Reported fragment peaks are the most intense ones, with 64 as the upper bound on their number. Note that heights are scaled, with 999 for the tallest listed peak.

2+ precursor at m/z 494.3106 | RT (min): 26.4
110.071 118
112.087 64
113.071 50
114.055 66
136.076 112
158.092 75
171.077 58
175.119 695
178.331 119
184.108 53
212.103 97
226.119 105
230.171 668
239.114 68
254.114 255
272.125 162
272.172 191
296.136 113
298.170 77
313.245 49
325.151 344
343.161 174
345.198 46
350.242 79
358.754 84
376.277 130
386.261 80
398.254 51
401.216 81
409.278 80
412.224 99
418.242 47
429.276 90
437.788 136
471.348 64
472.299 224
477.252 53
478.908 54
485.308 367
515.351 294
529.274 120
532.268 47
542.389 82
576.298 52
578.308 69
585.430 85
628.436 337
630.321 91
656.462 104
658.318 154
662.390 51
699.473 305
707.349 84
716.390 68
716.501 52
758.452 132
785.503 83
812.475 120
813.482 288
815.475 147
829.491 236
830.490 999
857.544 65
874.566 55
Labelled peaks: {"y1": 175.119, "tag ion": 230.171, "prec-H2O 2+": 485.308, "b4-H2O": 325.151, "y3-NH3": 628.436, "y4-NH3": 699.473, "y2-NH3": 515.351, "b3-H2O": 254.114, "b4": 343.161, "b3": 272.125, "y6 2+": 437.788, "y6-NH3 2+": 429.276, "y4 2+": 358.754, "int. ALK(+229.16)": 542.389, "y5 2+": 409.278, "y4-NH3 2+": 350.242, "y1-NH3": 158.092, "b1": 114.055, "y6-NH3": 857.544, "immonium R-NH3": 112.087, "b2": 171.077, "y6": 874.566, "y4": 716.501, "b6-H2O 2+": 398.254}
Shortlist: {"(+42.01)-AGTALK(+229.16)R": "99%"}
PTMs: acetylation on the N-terminus and a TMT 6/10/11-plex tag on K6; Molecular formula: C40[13C]4H79N12[15N]O12; Theoretical neutral mass: 986.6076 Da; Precursor mass error: -0.9 ppm; Explained intensity: 48%; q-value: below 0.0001; From protein: Ubiquitin-conjugating enzyme E2 G2 (UBE2G2, P60604); Neutral mass: 986.607 Da; Order taken from the database: L5-K6

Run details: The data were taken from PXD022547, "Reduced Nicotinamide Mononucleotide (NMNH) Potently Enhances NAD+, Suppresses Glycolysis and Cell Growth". Organism: Homo sapiens. Experimental condition: material: cultured cells. Proteins were subjected to digestion with trypsin. Spectra were acquired by HCD fragmentation; the instrument was Orbitrap Fusion Lumos.